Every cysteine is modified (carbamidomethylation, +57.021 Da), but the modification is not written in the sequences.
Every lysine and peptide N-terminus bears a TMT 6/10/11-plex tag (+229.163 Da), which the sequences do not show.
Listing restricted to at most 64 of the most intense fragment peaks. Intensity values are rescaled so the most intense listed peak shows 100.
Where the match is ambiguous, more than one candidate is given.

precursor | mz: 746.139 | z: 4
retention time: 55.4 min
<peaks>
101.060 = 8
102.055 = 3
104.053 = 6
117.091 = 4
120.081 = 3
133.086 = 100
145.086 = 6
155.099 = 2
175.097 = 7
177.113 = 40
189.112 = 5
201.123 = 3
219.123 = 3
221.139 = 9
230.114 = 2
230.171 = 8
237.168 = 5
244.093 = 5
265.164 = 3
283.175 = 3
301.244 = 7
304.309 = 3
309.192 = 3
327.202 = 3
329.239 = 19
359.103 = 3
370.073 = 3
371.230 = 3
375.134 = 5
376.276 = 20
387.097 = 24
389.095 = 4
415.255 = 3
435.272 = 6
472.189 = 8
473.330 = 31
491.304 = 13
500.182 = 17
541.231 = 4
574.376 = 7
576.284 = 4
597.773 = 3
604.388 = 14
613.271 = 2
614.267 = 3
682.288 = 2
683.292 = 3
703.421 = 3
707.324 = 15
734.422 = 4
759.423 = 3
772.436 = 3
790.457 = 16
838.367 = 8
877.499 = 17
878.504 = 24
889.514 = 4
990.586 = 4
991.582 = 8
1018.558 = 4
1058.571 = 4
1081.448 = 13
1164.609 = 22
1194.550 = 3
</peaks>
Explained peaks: 102.055 (imm(E)) | 104.053 (imm(M)) | 230.171 (whole tag) | 237.168 (y2++) | 375.134 (int. MQD) | 376.276 (y1) | 415.255 (int. LTVT) | 473.330 (y2) | 574.376 (y3) | 576.284 (b4) | 703.421 (y4) | 707.324 (b5) | 772.436 (y5-H2O) | 790.457 (y5) | 838.367 (b6) | 889.514 (y6) | 1018.558 (y7) | 1081.448 (b8) | 1194.550 (b9)
Interpretation: DSGSMMQDLLTVTQNLEVSETPK [very high]
Elemental formula: C120[13C]8H215N29[15N]2O45S2 | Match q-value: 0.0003 | Organism: Rattus norvegicus | Observed mass: 2980.527 Da

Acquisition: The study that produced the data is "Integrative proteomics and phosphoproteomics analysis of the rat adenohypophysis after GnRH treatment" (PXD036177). The biological source of the sample is Rattus norvegicus. Recorded for this sample: material: adenohypophysis; multiplexed conditions: negative control and GnRH (gonadorelin) treated. Proteolysis: trypsin. Setup: Q Exactive HF, HCD.